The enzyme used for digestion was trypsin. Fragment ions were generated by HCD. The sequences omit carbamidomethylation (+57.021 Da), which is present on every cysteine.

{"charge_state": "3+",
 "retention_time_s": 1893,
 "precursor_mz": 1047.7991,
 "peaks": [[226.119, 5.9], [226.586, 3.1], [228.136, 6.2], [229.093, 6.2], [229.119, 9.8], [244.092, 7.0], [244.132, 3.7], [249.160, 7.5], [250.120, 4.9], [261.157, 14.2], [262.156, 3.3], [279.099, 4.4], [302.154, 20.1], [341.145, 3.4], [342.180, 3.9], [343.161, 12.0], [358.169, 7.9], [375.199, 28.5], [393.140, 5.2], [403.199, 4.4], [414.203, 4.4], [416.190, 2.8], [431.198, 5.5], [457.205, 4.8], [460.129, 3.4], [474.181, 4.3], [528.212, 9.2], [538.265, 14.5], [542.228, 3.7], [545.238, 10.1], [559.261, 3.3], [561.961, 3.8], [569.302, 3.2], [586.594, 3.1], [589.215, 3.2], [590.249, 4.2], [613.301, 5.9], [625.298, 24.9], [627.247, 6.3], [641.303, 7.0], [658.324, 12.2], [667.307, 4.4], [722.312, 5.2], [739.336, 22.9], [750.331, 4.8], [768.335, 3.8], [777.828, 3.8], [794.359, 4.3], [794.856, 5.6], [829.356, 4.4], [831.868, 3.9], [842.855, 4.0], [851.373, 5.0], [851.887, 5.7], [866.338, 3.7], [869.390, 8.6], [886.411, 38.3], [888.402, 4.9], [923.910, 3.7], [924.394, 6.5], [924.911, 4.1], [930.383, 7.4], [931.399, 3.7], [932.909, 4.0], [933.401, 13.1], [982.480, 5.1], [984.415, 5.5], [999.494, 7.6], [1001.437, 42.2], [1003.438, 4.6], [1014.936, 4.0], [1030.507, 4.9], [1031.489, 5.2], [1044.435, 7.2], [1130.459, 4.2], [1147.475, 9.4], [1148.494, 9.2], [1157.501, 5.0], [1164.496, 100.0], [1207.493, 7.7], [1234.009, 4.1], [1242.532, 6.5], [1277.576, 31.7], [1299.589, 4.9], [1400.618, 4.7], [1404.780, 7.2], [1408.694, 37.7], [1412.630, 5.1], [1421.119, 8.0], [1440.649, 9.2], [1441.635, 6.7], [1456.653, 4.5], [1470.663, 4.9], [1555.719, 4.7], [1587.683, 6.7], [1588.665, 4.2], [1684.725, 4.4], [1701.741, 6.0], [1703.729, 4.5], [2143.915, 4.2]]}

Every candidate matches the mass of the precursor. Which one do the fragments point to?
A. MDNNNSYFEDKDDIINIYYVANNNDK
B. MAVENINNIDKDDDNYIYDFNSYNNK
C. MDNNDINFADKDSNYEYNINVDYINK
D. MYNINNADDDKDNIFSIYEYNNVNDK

Option B.

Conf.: very high
Fragment ions:
int. NI 228.136
int. NN 229.093
int. VE 229.119
int. EN 244.092
y(2)-NH3 244.132
y(2) 261.157
int. YD 279.099
b(3) 302.154
int. NIN 342.180
int. VEN 343.161
y(3)-NH3 358.169
y(3) 375.199
int. DNY 393.140
a(4) 403.199
b(4) 431.198
int. NNID 457.205
int. DDDN 460.129
int. DKDD 474.181
b(5)-NH3 528.212
y(4) 538.265
b(5) 545.238
b(11)-NH3^2 613.301
y(5) 625.298
b(6)-NH3 641.303
b(6) 658.324
y(6)-NH3 722.312
y(6) 739.336
b(14)^2 794.359
b(14)^2 13C 794.856
b(15)-NH3^2 842.855
b(15)^2 851.373
b(8)-NH3 869.390
b(8) 886.411
b(16)-H2O^2 923.910
b(16)-NH3^2 924.394
b(16)^2 932.909
b(9)-NH3 982.480
y(8)-NH3 984.415
b(9) 999.494
y(8) 1001.437
y(9)-NH3 1147.475
y(9) 1164.496
y(20)-NH3^2 1234.009
y(20)^2 1242.532
y(10) 1277.576
y(11) 1440.649
b(14) 1587.683
b(15)-NH3 1684.725
b(15) 1701.741